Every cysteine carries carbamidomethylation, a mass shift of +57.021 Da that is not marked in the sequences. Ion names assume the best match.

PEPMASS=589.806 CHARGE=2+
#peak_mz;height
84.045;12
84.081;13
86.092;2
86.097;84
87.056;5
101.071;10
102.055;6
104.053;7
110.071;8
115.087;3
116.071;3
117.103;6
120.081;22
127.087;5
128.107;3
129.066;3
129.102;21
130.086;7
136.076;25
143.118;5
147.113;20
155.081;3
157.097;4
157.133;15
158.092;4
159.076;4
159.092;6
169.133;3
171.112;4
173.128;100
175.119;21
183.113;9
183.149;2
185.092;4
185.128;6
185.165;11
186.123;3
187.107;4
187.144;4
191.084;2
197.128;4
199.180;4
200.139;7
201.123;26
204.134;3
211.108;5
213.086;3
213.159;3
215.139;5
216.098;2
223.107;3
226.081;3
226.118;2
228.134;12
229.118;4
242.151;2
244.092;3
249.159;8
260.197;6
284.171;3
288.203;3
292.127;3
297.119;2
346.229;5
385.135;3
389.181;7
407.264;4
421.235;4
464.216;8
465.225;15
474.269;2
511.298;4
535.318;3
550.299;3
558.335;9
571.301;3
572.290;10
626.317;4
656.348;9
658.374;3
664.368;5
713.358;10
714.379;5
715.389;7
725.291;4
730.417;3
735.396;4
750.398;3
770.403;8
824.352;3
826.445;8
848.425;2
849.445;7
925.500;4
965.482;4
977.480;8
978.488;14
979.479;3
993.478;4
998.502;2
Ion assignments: y1 (147.113), y2 (260.197), y3 (407.264), y4 (535.318), y5 (664.368), y6 (735.396), y7 (849.445), y8 (978.488), b2 (201.123), y1-H2O (129.102), y1-NH3 (130.086), b2-H2O (183.113), a2 (173.128), immonium E-H2O (84.045), immonium K-NH3 (84.081), immonium L/I (86.097), immonium N (87.056), immonium Q (101.071), immonium E (102.055), immonium F (120.081)
Call: SIENAEQFLK - 99%
Modified residues: none
Chemical formula: C52H83N13O18
Calculated mass: 1177.5979 Da
Neutral mass: 1177.597 Da
Residues whose order the peaks leave open: S1-I2

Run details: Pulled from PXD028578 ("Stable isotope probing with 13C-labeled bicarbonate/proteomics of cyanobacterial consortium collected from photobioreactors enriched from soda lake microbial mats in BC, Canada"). Derived from Phormidium sp. OSCR. Stable isotope probing with 13C-bicarbonate combined with metaproteomics was used to follow carbon transfer from the cyanobacterium Candidatus Phormidium alkaliphilum to heterotrophic members of an alkaliphilic soda-lake consortium. Cultures from a stirred photobioreactor received 2% 13C bicarbonate under a 16:8 h light:dark cycle. Samples were taken initially and at the end of each day and night over two days. Experimental condition: material: cell pellet; treatment: 13C-bicarbonate (2% 13C); setting: stirred photobioreactor, 16:8 h light:dark. The digest was prepared with trypsin. The spectra come from Q Exactive, and fragmentation was by HCD.